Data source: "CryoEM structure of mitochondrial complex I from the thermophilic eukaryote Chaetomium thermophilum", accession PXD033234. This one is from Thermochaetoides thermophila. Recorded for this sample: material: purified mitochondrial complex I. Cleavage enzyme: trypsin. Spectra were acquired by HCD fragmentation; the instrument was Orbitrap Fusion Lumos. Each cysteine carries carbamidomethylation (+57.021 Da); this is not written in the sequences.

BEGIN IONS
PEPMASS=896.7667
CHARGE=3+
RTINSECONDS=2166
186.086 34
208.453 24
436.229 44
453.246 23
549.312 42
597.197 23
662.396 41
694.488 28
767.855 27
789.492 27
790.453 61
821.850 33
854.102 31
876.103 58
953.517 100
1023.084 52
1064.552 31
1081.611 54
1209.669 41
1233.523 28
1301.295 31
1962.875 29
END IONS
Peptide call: NAM[Oxidation]DNASKNAGEM[Oxidation]IQKYQILFNR - 0.90
Elemental formula: C113H182N34O38S2
Precursor error: -0.5 ppm
Explained intensity: 48%
Bond coverage: 8 of 22
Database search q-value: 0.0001
From protein: ATP synthase subunit gamma (CTHT_0057740, G0SCM3)
Position in protein: 253-275
Organism: Chaetomium thermophilum
Stretches of unproven order: N1-A2, M3-I14, F21-R23
Fragment matches:
186.086 → b2
436.229 → y3
549.312 → y4
662.396 → y5
790.453 → y6
953.517 → y7
1081.611 → y8
1209.669 → y9